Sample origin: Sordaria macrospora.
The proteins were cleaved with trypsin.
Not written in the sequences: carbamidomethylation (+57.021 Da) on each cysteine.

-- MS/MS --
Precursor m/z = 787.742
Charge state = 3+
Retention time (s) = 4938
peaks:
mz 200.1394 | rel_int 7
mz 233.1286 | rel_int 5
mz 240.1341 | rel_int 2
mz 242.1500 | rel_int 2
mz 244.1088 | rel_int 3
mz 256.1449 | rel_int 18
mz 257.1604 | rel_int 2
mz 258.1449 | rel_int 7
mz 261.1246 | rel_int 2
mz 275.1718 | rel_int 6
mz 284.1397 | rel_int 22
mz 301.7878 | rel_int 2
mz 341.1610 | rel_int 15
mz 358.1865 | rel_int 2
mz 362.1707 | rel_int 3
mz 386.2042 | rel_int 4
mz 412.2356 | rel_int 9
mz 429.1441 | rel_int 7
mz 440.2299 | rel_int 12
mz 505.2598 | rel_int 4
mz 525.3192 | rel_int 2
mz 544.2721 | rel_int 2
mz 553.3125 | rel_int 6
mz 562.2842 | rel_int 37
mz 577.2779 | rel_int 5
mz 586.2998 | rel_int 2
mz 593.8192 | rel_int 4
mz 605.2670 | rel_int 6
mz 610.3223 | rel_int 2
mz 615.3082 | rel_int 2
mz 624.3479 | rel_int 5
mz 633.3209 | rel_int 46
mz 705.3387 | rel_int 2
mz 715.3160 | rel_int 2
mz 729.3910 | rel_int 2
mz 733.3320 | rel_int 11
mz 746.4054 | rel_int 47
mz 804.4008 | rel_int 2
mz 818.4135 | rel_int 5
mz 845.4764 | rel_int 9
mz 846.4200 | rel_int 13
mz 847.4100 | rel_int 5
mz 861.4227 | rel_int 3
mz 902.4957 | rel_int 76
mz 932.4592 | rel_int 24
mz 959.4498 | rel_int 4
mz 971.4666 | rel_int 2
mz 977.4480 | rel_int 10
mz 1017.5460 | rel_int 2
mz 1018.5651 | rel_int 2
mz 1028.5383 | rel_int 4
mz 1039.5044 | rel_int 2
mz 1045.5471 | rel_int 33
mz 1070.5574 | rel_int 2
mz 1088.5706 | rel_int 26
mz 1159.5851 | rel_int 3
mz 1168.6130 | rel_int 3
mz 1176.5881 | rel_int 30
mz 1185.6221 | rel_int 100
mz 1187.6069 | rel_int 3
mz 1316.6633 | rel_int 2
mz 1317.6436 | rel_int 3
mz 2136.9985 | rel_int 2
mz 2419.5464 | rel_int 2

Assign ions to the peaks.
275.1718 y2 +QK, 505.2598 y4 +TE, 562.2842 y5 +G, 633.3209 y6 +A, 746.4054 y7 +L, 845.4764 y8 +V, 902.4957 y9 +G, 1088.5706 y10 +W, 1185.6221 y11 +P, 1316.6633 y12 +M, 200.1394 b2 +AK, 804.4008 b7, 861.4227 b8 +G, 932.4592 b9 +A, 1045.5471 b10 +L, 1176.5881 b11 +M, 257.1604 y2-H2O, 258.1449 y2-NH3, 386.2042 y3-H2O, 615.3082 y6-H2O, 1070.5574 y10-H2O, 1168.6130 y11-NH3, 544.2721 b5-NH3, 1017.5460 a10, 233.1286 internal PY-CO, 242.1500 internal GAL, 244.1088 internal GW, 256.1449 internal PW-CO, 261.1246 internal PY, 284.1397 internal PW, 341.1610 internal PWG, 362.1707 internal PYT, 440.2299 internal PWGV, 553.3125 internal PWGVL, 624.3479 internal PWGVLA

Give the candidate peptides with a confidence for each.
1. AKPYTGWGALMPWGVLAGTEQK, confident